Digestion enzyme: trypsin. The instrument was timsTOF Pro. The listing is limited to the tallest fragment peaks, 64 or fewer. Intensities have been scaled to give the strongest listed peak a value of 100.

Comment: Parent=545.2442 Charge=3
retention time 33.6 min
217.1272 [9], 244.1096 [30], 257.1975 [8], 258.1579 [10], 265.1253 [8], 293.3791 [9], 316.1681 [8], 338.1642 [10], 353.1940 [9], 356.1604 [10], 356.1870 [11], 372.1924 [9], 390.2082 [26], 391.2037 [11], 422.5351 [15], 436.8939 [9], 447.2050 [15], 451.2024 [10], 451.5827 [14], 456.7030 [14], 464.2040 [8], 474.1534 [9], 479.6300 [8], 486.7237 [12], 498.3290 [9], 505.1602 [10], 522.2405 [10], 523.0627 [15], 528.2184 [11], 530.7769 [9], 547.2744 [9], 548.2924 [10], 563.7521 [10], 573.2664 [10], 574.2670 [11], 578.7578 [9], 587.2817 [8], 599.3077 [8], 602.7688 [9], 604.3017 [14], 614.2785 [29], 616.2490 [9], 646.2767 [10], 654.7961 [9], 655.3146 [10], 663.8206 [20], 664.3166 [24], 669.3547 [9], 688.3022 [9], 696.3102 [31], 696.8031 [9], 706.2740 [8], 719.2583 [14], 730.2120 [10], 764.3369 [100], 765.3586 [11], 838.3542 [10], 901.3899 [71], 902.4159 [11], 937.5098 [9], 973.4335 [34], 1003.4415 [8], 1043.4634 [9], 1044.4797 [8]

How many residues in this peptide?
It contains 14 residues.

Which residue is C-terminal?
That is arginine (R).

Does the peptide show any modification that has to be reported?
Yes. On the peptide: oxidation on M4 and carbamidomethylation on C9.

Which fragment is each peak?
ion	m/z
y3	390.2082
y5	604.3017
y6	764.3369
y7	901.3899
y7²⁺	451.2024
y8²⁺	486.7237
y9	1043.4634
y9²⁺	522.2405
y11²⁺	646.2767
b2	244.1096
y3-H2O	372.1924
y5-NH3	587.2817
y10-H2O²⁺	563.7521
y11-CH4SO²⁺	614.2785

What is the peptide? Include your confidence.
* GWVM[Oxidation]TAAHC[Carbamidomethyl]VDSQR [high, 99%]

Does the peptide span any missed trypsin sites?
The peptide contains none.